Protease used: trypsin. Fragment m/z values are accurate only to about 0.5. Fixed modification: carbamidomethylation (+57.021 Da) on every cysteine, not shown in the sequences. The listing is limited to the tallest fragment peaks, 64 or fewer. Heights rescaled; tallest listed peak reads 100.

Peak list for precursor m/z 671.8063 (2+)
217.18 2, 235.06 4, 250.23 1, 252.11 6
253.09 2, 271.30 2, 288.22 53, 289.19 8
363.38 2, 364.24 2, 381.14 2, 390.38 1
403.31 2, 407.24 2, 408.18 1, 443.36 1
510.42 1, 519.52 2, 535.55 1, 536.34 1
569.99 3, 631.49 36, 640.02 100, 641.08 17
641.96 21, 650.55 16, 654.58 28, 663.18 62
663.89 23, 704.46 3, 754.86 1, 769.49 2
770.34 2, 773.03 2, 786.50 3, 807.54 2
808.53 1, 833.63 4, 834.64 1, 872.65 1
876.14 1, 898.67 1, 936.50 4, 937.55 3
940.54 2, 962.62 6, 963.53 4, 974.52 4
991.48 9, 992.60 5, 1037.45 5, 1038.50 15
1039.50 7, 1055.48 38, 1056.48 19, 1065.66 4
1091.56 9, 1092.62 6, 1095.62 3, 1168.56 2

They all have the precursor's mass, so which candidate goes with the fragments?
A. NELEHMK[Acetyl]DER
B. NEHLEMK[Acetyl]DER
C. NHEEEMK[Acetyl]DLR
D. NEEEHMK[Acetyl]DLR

C, i.e. NHEEEMK[Acetyl]DLR.

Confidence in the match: 90%
What each peak is: 288.22 -> y2 +LR, 403.31 -> y3 +D, 704.46 -> y5 +MK[Acetyl], 962.62 -> y7 +EE, 1091.56 -> y8 +E, 252.11 -> b2 +NH, 1055.48 -> b8, 1168.56 -> b9 +L, 235.06 -> b2-17, 364.24 -> b3-17, 1037.45 -> b8-18, 1038.50 -> b8-17, 663.18 -> precursor-18^2+, 963.53 -> y7 13C, 1039.50 -> b8-17 13C, 1056.48 -> b8 13C, 1092.62 -> y8 13C